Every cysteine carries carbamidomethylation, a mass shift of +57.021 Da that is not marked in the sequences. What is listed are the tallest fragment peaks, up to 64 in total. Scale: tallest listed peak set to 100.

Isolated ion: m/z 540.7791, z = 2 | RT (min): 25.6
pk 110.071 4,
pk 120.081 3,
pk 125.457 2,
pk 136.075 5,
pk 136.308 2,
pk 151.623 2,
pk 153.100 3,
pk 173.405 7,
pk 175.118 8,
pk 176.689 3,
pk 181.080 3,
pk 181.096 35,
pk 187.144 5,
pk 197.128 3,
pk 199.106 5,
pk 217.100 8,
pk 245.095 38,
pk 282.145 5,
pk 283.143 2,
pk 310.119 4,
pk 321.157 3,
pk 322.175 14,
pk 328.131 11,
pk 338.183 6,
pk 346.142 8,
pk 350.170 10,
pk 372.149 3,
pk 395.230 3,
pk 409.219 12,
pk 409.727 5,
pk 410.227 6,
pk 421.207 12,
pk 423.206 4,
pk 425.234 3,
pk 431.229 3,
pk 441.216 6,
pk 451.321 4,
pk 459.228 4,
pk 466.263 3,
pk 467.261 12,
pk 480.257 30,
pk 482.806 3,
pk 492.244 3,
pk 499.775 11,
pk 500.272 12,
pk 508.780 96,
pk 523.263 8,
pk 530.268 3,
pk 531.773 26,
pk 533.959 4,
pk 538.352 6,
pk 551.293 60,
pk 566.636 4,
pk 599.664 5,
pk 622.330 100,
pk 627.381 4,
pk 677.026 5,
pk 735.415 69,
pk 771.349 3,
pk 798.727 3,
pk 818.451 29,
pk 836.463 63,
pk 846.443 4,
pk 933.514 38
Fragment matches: 175.118 y(1), 338.183 y(2), 409.219 y(3), 480.257 y(4), 551.293 y(5), 622.330 y(6), 735.415 y(7), 836.463 y(8), 933.514 y(9), 467.261 y(9) 2+, 245.095 b(2), 346.142 b(3), 459.228 b(4), 530.268 b(5), 321.157 y(2)-NH3, 818.451 y(8)-H2O, 409.727 y(8)-H2O 2+, 181.096 b(2)-CH4SO, 282.145 b(3)-CH4SO, 328.131 b(3)-H2O, 395.230 b(4)-CH4SO, 441.216 b(4)-H2O, 466.263 b(5)-CH4SO, 217.100 a(2), 431.229 a(4), 508.780 p-CH4SO 2+, 531.773 p-H2O 2+, 199.106 int(PT), 136.075 Imm-Y, 410.227 y(8)-H2O 2+ iso1
Possible identities: {"M[Oxidation]PTLAAAAYR": "99%"}
Modified residues: oxidation on M1; Chemical formula: C47H77N13O14S; Precursor mass error: +0.3 ppm; Matched intensity: 81%; Bonds covered: 9 of 9; From protein: Citrate synthase (aarA, A0A0D8FWD8); Location: 167-176; Order taken from the database: none

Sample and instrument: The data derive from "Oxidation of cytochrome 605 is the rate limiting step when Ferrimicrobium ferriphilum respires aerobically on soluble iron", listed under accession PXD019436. The sample was obtained from Ferrimicrobium acidiphilum DSM 19497. Sample conditions: strain: DSM 19497; material: cells. The proteins were cleaved with trypsin. Which instrument and fragmentation? Orbitrap Fusion and HCD.